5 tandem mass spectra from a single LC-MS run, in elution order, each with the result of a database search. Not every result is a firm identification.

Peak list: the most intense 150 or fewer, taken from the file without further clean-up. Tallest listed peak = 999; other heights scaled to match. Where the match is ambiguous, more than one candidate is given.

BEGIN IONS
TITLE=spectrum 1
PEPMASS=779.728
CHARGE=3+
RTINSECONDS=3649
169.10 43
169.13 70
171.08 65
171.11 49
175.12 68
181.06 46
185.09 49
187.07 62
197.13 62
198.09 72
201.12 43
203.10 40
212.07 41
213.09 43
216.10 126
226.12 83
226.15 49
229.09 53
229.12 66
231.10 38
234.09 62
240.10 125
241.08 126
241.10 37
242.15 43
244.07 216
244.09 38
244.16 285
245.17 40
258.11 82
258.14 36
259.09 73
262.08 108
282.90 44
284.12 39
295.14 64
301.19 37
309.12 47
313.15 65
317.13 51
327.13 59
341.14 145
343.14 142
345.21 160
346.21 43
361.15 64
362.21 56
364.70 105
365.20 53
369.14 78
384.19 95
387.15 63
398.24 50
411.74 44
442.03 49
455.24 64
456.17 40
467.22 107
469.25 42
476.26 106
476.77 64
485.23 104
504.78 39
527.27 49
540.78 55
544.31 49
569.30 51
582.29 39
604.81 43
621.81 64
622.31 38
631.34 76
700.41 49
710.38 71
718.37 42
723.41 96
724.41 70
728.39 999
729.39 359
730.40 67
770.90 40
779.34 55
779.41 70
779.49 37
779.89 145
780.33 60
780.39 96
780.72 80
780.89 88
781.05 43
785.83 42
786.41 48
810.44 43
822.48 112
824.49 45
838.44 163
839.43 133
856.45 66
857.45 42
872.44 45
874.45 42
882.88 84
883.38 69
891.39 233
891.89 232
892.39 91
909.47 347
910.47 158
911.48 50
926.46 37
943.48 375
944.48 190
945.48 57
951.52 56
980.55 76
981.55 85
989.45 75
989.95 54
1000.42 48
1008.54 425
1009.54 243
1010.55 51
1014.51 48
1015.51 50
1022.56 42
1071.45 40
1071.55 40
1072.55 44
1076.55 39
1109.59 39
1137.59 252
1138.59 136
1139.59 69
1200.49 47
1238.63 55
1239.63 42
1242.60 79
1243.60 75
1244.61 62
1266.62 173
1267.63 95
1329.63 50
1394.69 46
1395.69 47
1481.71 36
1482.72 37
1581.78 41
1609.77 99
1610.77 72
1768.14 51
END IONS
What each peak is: nothing assigned
Putative IDs: none found

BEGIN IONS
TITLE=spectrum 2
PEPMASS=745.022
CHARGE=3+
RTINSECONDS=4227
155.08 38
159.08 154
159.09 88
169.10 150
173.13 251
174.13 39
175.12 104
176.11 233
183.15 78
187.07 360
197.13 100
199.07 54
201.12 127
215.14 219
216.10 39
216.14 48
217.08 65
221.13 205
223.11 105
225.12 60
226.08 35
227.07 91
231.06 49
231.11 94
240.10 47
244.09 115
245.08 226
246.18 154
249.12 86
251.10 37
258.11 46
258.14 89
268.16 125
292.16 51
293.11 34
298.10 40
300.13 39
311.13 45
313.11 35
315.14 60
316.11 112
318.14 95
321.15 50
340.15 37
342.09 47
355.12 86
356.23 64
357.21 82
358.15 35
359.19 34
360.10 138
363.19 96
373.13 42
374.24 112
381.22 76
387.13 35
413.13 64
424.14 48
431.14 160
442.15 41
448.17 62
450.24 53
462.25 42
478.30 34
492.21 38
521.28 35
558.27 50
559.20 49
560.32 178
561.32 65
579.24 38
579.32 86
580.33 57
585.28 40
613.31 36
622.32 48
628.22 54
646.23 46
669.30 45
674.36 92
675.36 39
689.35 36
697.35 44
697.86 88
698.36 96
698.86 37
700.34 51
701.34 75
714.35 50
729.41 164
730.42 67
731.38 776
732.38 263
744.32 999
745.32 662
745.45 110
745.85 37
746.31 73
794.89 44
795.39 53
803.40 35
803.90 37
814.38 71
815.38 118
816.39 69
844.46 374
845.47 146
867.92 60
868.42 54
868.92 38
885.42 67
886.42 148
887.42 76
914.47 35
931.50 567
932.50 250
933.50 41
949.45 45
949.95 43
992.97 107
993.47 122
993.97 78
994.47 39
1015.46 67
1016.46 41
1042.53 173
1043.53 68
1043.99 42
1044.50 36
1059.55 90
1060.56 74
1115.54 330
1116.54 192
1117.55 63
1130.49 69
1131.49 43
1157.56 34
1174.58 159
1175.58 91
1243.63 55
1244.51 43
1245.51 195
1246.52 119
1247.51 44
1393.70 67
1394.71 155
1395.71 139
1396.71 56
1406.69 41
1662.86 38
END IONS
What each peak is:
mz,ion
363.19,y3 +SEK
462.25,y4 +V
729.41,y7 +PGL
1115.54,y10 +PC(cam)E
558.27,y10++
1243.63,y11 +K
622.32,y11++
1406.69,y12 +Y
803.40,y14++ +QA
867.92,y15++ +E
949.45,y16++ +Y
992.97,y17++ +S
249.12,b2 +FT
258.14,y2-H2O
794.89,y14-NH3++
231.11,b2-H2O
318.14,b3-H2O
221.13,a2
730.42,y7 iso1
795.39,y14-NH3++ iso1
803.90,y14++ iso1
868.42,y15++ iso1
868.92,y15++ iso2
949.95,y16++ iso1
993.47,y17++ iso1
993.97,y17++ iso2
994.47,y17++ iso3
1116.54,y10 iso1
1117.55,y10 iso2
Putative IDs:
1. FTSYEQAYKPC(cam)EPGLVSEK [very strong]
Cleavages seen: 10 of 18 | Taxon: Sparus aurata

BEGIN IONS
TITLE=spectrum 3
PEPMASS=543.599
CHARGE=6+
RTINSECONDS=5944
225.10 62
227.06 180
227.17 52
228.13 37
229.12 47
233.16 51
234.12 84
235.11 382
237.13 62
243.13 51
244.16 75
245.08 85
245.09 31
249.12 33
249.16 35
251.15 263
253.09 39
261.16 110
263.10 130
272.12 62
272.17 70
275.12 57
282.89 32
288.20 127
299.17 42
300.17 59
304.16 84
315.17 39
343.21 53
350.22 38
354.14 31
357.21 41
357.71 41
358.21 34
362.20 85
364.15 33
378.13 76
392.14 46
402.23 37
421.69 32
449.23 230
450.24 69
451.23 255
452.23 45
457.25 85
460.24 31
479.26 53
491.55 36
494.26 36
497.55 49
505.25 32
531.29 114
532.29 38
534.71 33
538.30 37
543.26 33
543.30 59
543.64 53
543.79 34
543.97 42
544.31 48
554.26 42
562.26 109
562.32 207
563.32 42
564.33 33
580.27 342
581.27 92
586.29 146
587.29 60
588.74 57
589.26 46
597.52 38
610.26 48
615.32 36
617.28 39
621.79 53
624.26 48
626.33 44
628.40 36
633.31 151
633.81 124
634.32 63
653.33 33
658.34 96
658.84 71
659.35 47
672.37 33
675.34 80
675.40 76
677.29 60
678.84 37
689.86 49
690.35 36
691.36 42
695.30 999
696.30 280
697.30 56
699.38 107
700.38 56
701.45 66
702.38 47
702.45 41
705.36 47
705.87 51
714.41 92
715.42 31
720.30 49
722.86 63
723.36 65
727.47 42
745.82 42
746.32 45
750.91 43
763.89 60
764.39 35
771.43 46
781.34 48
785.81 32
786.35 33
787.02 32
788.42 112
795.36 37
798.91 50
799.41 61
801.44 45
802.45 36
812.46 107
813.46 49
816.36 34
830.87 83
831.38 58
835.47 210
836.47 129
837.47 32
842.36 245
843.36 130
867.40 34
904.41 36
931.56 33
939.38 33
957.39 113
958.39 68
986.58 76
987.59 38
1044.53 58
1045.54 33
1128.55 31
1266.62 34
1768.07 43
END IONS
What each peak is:
mz,ion
261.16,y3 +GGK
362.20,y4 +T
449.23,y5 +S
562.32,y6 +I
675.40,y7 +L
812.46,y8 +H
1128.55,y11 +DNS
633.31,y12++ +H
689.86,y13++ +L
460.24,y13+++
798.91,y15++ +AF
624.26,b12++
781.34,b15++ +VTN
830.87,b16++ +V
554.26,b16+++
228.13,a3
450.24,y5 iso1
563.32,y6 iso1
633.81,y12++ iso1
634.32,y12++ iso2
690.35,y13++ iso1
799.41,y15++ iso1
813.46,y8 iso1
831.38,b16++ iso1
Putative IDs:
1. APSHEYGGHSSHVTNVAFLHDNSHLISTGGK [strong]
Cleavages seen: 12 of 30 | Taxon: Sparus aurata

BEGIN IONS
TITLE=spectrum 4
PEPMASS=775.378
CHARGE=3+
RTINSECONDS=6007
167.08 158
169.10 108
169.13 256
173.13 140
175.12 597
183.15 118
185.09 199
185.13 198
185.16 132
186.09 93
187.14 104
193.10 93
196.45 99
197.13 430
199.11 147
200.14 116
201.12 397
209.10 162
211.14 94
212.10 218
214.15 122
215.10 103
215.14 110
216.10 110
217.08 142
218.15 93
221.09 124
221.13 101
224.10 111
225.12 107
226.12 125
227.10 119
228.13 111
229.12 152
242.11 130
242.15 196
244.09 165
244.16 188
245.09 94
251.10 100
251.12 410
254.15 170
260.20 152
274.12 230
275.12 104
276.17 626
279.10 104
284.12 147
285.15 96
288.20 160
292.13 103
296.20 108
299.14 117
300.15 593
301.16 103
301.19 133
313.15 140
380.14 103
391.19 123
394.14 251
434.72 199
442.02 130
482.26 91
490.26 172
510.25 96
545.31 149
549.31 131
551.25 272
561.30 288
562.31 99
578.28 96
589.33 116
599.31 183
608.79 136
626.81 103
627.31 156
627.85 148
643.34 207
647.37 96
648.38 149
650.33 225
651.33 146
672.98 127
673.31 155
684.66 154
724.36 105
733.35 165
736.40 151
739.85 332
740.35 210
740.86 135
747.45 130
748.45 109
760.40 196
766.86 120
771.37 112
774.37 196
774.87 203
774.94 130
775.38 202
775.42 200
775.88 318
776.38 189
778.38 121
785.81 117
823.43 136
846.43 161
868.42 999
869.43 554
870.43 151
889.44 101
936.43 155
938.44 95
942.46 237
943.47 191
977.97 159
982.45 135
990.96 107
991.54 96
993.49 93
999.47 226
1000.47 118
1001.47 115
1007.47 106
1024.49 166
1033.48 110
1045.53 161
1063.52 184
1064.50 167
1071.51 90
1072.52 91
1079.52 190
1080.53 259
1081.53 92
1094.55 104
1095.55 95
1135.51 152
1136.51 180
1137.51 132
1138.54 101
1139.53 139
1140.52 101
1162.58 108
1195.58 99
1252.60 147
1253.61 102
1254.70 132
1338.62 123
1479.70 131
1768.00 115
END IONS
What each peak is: nothing assigned
Putative IDs: no reliable match
A peptide near this m/z would explain some peaks: MFDYTDAPEGPVMPGSHSVER/3 at m/z 774.68, with y1 175.12, b3 394.14, y4 490.26, y7 771.37, y8 868.42, y9 999.47, y11 1195.58

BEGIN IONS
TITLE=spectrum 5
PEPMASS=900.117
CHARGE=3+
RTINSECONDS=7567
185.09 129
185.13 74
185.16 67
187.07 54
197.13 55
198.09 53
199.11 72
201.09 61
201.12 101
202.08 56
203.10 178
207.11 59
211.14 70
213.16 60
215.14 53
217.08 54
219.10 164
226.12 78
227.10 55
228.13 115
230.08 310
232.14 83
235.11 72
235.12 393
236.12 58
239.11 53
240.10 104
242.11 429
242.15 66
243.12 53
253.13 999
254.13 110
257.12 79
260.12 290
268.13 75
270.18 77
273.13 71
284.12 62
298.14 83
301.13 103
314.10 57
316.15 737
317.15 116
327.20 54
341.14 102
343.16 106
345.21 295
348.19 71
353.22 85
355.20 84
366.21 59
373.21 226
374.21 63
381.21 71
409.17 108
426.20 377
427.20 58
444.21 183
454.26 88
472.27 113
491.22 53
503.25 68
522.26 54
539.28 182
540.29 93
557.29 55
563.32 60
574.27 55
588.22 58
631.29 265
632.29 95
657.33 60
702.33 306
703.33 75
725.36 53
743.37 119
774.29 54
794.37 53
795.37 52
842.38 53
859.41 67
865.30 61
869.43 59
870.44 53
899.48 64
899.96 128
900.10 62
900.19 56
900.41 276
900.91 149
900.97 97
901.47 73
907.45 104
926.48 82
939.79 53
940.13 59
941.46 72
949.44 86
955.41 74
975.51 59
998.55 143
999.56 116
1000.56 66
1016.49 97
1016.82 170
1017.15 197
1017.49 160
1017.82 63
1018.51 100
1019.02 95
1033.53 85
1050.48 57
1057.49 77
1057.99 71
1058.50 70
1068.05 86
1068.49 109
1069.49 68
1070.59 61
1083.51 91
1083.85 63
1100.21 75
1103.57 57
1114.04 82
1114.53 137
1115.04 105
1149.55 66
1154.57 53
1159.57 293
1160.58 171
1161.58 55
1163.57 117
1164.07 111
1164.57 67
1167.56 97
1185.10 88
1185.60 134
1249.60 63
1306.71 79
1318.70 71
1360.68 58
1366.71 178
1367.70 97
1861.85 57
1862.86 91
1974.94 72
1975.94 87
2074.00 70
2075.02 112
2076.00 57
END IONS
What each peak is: nothing assigned
Putative IDs: no confident match

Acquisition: Sample origin: Sparus aurata. Gilthead seabream were exposed to mild and more intense levels of different stressors (overcrowding, repeated net-handling, hypoxia) in triplicate tanks, with four fish per tank sampled. Skin mucus proteomes were profiled by shotgun proteomics to find minimally invasive stress biomarkers and stress-related pathway changes. Experimental condition: material: skin mucus; treatment: hypoxia. For digestion, trypsin was used. The data come from Q Exactive.